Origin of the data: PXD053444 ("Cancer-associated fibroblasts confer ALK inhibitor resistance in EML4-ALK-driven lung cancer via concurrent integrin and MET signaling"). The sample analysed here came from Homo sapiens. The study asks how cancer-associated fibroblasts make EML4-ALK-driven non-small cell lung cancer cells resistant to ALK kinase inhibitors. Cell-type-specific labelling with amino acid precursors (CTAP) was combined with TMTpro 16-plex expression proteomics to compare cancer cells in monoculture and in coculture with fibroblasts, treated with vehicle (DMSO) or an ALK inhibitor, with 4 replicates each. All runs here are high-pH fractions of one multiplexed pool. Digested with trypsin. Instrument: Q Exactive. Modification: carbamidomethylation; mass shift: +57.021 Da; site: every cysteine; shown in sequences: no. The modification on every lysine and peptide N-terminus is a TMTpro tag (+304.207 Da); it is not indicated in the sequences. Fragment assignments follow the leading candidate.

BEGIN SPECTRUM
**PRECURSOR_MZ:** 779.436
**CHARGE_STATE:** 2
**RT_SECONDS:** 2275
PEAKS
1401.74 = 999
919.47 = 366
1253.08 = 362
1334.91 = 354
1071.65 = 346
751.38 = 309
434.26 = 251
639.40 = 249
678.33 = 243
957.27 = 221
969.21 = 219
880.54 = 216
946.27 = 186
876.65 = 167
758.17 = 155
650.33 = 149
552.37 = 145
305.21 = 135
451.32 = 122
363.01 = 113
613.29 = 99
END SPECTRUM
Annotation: 451.32 = y1 +K, 552.37 = y2 +T, 639.40 = y3 +S, 880.54 = y5 +LQ, 434.26 = b1 +E, 678.33 = b3 +ED, 919.47 = b5 +LQ, 650.33 = a3, 305.21 = intact tag
Best candidate: EEDLQSTK
Probability correct: 99%
Modified residues: only the fixed ones
Chemical formula: C54[13C]14H114N12[15N]4O24
Calculated monoisotopic mass: 1556.8543 Da
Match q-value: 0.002
Taxon: Homo sapiens
Neutral mass: 1556.857 Da
Order taken from the database: E2-D3, L4-Q5